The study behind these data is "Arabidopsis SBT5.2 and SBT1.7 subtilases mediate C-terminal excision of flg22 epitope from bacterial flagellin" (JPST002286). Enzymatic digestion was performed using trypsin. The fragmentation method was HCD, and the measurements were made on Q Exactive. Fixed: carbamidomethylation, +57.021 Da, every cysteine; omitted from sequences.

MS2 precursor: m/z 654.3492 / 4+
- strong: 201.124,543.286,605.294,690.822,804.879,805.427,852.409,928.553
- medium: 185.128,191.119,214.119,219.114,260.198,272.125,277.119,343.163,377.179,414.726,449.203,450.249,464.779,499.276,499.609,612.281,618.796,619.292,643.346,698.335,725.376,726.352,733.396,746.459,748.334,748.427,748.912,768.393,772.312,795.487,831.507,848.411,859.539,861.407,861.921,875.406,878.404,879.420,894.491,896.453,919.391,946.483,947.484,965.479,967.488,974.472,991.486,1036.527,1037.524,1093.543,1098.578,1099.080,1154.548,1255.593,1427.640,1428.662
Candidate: TVFASATERDIYTGDKLEIMILK
Match probability: 0.60
Competing matches: something else - 0.40
Neutral mass: 2613.368 Da
Annotation: 201.124 = b2, 805.427 = y21^3+, 260.198 = y2, 1099.080 = y19^2+ iso1, 859.539 = y7, 1098.578 = y19^2+, 746.459 = y6